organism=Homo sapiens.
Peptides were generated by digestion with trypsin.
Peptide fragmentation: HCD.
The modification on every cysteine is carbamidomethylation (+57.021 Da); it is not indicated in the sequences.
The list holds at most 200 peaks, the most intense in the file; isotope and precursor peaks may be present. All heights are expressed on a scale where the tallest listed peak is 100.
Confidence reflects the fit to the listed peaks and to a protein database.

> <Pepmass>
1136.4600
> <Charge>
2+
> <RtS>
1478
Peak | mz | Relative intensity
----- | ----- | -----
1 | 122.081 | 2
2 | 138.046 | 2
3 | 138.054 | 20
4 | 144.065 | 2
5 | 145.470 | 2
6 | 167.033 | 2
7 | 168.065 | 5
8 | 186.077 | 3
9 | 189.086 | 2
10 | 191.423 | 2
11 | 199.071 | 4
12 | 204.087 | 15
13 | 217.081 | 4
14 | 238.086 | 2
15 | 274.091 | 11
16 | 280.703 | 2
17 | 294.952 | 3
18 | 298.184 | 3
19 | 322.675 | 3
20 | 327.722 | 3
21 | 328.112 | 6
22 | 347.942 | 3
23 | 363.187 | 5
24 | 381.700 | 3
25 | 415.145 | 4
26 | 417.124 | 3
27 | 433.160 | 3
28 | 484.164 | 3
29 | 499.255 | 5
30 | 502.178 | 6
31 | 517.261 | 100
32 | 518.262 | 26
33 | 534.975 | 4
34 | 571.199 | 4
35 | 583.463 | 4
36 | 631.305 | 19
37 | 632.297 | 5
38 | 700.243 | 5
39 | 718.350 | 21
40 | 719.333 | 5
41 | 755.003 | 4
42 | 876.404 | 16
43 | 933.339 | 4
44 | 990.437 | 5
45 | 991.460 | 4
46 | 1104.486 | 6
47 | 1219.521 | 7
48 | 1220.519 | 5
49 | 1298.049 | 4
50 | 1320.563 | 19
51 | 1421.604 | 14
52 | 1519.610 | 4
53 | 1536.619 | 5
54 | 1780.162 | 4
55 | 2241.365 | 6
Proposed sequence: DTESSSENTTDNNSASNPGSEK picked at isotope +1, 0.85
Mods: none; Chemical formula: C85H135N27O46; Monoisotopic mass: 2269.9054 Da; Intensity explained: 65%; Backbone bonds with an ion: 12 of 21; Protein: Trinucleotide repeat-containing gene 6B protein (TNRC6B, Q9UPQ9); Protein positions: 207-228; Protein's organism: Homo sapiens; Residues the ladder does not order: D1-T2, E3-S4, S5-N8, S14-A15, P18-G19, S20-K22
Fragment assignments:
  363.19 y3
  517.26 y5
  631.31 y6
  718.35 y7
  876.40 y9
  990.44 y10
  1104.49 y11
  1219.52 y12
  1320.56 y13
  1421.60 y14
  217.08 b2
  433.16 b4
  499.26 y5-H2O
  199.07 b2-H2O
  328.11 b3-H2O
  415.15 b4-H2O
  502.18 b5-H2O
  933.34 b9-H2O
  189.09 a2
  518.26 y5 13C
  1220.52 y12 13C